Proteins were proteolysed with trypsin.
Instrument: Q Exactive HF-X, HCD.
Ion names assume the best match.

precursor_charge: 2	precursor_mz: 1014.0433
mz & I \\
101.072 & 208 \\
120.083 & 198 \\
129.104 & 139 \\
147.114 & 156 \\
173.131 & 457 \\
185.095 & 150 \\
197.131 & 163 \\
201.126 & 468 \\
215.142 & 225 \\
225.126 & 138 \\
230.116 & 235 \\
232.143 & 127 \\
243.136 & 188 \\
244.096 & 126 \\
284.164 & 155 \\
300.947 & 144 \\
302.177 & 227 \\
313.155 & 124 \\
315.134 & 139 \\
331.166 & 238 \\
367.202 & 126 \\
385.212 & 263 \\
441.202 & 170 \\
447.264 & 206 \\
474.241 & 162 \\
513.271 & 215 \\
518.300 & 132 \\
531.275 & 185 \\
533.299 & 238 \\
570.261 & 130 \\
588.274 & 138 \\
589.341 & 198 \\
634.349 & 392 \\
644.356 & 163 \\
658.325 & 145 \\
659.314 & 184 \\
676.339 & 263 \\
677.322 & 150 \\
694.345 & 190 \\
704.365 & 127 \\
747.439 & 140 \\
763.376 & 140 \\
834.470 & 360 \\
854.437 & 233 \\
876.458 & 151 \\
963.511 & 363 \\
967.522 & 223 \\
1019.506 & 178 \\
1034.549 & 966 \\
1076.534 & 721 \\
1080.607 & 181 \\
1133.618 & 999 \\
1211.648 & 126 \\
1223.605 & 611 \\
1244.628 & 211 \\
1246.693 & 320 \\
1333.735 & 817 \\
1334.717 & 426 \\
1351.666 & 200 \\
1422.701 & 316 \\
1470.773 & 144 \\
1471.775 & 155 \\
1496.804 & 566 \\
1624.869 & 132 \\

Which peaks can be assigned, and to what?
{"imm Q": 101.072, "y1-H2O": 129.104, "y1": 147.114, "a2": 173.131, "internal-IT-H2O": 197.131, "b2": 201.126, "internal-IT": 215.142, "internal-TQ": 230.116, "b3-H2O": 284.164, "b3": 302.177, "internal-TTQ-H2O": 313.155, "internal-TTQ": 331.166, "b4-H2O": 385.212, "b5-H2O": 513.271, "y5": 533.299, "y6": 634.349, "b6-H2O": 676.339, "b6-NH3": 677.322, "b6": 694.345, "y7": 747.439, "b7-H2O": 763.376, "y8": 834.470, "b8-H2O": 876.458, "y9": 963.511, "y10": 1034.549, "y11": 1133.618, "y12": 1246.693, "y13": 1333.735, "y14": 1496.804, "y15": 1624.869}

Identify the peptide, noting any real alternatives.
1. TVTTQYSIVAESITGSLEK: almost certain
Probable second peptide in the scan: ELESFAQFGSDLDAATQAK, charge 2, m/z 1014.49; its peaks: b2 243.136, y4 447.264, y5 518.300, y6 589.341, y7 704.365, y10 1019.506, y11 1076.534, y12 1223.605, y13 1351.666, y14 1422.701